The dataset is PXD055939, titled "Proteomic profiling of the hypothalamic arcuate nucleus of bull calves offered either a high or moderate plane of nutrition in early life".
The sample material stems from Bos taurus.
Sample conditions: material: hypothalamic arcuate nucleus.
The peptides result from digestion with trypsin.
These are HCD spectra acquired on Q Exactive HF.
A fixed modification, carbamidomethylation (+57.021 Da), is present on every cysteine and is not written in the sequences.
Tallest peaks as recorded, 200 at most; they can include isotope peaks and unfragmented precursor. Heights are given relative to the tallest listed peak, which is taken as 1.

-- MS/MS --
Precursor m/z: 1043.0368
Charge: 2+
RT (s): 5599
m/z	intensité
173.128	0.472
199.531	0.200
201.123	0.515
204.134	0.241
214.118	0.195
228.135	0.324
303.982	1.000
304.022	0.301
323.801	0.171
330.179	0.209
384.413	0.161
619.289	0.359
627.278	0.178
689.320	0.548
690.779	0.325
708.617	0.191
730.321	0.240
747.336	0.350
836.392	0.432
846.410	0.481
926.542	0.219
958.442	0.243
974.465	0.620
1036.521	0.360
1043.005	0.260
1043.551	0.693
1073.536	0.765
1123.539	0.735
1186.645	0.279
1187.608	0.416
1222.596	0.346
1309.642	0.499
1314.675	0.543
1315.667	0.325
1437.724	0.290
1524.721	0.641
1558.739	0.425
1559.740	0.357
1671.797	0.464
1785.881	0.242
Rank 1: SIVNLDEGALVQVQNWDGK
ID confidence: 99%
Could also be: none
Modified residues: none | Molecular formula: C91H145N25O31 | Precursor mass error: +2.5 ppm | Intensity explained: 38% | Source protein: Fatty acid-binding protein, adipocyte (FABP4, P48035) | Observed mass: 2084.059 Da
Peak identities:
ion	m/z
y2	204.134
y5	619.289
y6	747.336
y7	846.410
y8	974.465
y9	1073.536
y12	1314.675
y14	1558.739
y16	1785.881
b2	201.123
y6-NH3	730.321
a2	173.128
y12 13C	1315.667
y14 13C	1559.740